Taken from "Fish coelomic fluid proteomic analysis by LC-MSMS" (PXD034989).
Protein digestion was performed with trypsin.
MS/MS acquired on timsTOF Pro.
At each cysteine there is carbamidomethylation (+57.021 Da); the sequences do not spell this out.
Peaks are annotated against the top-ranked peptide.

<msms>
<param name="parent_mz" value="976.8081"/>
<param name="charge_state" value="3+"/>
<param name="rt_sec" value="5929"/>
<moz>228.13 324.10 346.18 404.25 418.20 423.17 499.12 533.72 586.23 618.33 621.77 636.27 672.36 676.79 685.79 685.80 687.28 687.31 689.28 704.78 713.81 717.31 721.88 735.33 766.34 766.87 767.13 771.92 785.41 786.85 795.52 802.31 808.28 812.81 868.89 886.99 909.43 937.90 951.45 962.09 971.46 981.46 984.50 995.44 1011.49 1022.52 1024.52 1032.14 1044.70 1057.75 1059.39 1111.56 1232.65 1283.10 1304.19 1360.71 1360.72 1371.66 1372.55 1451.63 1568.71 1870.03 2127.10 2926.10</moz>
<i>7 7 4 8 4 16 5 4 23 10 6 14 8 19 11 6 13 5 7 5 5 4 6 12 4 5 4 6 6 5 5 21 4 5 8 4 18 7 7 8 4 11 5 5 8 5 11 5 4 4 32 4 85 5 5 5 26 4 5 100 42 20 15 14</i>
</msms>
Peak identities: b2 (324.10) | y4 (404.25) | b3 (423.17) | b4 (586.23) | b5 (687.28) | y14-NH3^2 (721.88) | b6 (802.31) | y17^2 (886.99) | y9 (909.43) | y10 (1022.52) | b8 (1059.39) | y12 (1232.65) | y13 (1360.71) | b12-H2O (1451.63) | b13 (1568.71) | y18 (1870.03) | y20 (2127.10)
Sequence: YCVYTDPCPITVVQPLLDMATSGLSK (90%)
Precursor error: -3.2 ppm; Backbone bonds with an ion: 12 of 25; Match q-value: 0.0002